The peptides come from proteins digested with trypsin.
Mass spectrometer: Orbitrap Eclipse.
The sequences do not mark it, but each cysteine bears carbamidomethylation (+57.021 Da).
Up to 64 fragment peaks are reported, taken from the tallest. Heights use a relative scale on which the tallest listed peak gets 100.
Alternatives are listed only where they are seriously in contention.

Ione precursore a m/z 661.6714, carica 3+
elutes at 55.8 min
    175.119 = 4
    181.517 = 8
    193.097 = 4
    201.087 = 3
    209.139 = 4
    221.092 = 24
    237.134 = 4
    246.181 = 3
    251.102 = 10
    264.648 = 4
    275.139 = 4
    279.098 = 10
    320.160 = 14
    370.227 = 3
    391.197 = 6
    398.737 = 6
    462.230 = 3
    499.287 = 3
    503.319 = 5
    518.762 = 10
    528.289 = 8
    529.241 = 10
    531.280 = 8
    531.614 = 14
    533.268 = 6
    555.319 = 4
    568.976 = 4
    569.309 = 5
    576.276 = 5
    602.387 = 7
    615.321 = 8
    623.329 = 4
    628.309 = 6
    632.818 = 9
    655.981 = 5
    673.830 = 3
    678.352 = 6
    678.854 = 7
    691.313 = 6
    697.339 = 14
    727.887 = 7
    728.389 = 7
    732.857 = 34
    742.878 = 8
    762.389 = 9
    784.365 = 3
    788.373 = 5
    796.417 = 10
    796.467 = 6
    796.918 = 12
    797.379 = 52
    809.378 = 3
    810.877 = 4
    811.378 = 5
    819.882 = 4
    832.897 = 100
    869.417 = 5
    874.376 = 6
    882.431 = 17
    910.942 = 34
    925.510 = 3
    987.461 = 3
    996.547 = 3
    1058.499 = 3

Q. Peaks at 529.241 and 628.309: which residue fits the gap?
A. The observed gap, 99.068, agrees with the residue mass of valine (V), 99.068.

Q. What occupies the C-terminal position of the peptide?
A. Residue: lysine (K).

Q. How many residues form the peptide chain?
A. The peptide has 18 residues.

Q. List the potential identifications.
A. DYIHVMDLAEGHVSAVVK
Confidence: high, 99%
Could also be: nothing close

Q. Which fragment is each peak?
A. 246.181 y2, 251.102 a2, 279.098 b2, 370.227 y7^2, 398.737 y8^2, 503.319 y5, 529.241 b4, 531.280 y15^3, 531.614 y15^3 iso1, 555.319 y11^2, 568.976 y16^3, 569.309 y16^3 iso1, 602.387 y6, 623.329 y17^3, 628.309 b5, 678.352 y13^2, 678.854 y13^2 iso1, 691.313 b12^2, 727.887 y14^2, 728.389 y14^2 iso1, 784.365 b14^2, 796.417 y15^2, 796.467 y8, 796.918 y15^2 iso1, 810.877 b15-H2O^2, 811.378 b15-H2O^2 iso1, 819.882 b15^2, 869.417 b16^2, 874.376 b7, 925.510 y9, 987.461 b8, 996.547 y10, 1058.499 b9
Another precursor seems to contribute: YGVAEAELDRAFEAASER/3 at m/z 661.99, with 175.119 y1, 221.092 b2, 320.160 b3, 391.197 b4, 462.230 y4, 533.268 y5, 809.378 y7